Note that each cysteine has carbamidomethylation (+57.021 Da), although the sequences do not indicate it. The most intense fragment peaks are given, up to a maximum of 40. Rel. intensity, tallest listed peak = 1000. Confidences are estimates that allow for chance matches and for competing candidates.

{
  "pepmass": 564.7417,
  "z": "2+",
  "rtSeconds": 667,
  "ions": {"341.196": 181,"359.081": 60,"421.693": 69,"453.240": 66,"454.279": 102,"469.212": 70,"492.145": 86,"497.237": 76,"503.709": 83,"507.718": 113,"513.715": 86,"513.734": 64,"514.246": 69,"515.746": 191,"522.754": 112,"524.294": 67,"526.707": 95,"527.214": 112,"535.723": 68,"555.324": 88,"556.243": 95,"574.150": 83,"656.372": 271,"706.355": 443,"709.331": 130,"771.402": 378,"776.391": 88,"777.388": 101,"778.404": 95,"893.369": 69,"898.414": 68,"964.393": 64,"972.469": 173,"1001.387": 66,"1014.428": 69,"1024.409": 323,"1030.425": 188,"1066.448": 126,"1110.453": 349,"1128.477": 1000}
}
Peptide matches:
1) NY[+79.9663]DTTIHGK 0.99
PTMs: phosphorylation on Y2
Formula: C45H70N13O19P
Precursor error: +3.5 ppm
Share of listed intensity explained: 41%
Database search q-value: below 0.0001
Interpreted peaks: 341.196 y3 +HGK; 454.279 y4 +I; 555.324 y5 +T; 656.372 y6 +T; 771.402 y7 +D; 1014.428 y8 +Y[+79.9663]; 507.718 y8^2+; 574.150 b4; 515.746 precursor-H3PO4^2+; 1128.477 precursor

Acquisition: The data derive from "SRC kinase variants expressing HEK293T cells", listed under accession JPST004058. Sample: Homo sapiens. Experimental condition: strain: HEK293T; material: cell lysate; extract: TiO2 phosphopeptide enrichment. Digestion enzyme: trypsin.